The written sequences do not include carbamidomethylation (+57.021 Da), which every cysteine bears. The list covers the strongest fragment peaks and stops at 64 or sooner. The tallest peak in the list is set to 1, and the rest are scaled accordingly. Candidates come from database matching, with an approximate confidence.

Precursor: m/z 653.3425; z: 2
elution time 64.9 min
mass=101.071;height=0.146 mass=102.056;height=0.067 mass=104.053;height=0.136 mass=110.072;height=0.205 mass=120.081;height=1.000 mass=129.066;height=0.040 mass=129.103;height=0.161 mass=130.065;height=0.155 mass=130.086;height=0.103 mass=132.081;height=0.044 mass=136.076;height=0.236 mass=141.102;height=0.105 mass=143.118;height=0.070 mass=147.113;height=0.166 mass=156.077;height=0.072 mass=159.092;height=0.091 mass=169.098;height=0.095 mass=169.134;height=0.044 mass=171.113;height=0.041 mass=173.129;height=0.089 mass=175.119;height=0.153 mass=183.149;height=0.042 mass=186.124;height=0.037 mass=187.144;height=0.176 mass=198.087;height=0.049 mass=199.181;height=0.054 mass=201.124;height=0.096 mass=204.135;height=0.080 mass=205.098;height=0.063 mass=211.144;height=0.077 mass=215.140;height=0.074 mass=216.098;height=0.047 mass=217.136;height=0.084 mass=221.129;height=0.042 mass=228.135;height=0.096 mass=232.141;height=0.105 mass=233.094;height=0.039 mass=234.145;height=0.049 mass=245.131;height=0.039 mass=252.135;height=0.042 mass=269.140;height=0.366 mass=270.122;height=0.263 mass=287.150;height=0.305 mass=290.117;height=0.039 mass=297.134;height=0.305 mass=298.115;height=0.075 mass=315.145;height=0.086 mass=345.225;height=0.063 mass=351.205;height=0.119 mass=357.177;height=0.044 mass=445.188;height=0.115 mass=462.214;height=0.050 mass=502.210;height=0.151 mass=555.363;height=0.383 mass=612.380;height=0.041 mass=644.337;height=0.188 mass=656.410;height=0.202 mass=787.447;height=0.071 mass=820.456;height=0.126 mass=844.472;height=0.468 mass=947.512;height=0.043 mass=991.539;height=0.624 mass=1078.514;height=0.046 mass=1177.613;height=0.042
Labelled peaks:
* 101.071 = a1
* 104.053 = immonium M
* 120.081 = immonium F
* 143.118 = int(IG-CO)
* 159.092 = immonium W
* 171.113 = int(IG)
* 175.119 = y1
* 183.149 = int(PL-CO)
* 205.098 = int(FG)
* 211.144 = int(PL)
* 232.141 = y2
* 233.094 = int(MT)
* 287.150 = a2
* 290.117 = int(GMT)
* 297.134 = b2-H2O
* 315.145 = b2
* 345.225 = y3
* 445.188 = b3-NH3
* 462.214 = b3
* 502.210 = b4-NH3
* 555.363 = y5
* 644.337 = parent-H2O²⁺
* 656.410 = y6
* 787.447 = y7
* 844.472 = y8
* 991.539 = y9
* 1177.613 = y10
Candidate: QWFGMTPLIGR (confidence 0.99)
Modified residues: none; Formula: C61H92N16O14S; Calculated mass: 1304.6700 Da; Mass error: +0.4 ppm; Backbone bonds with an ion: 9 of 10; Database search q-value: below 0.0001; Measured neutral mass: 1304.670 Da

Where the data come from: The proteins were cleaved with trypsin. The fragmentation method was HCD.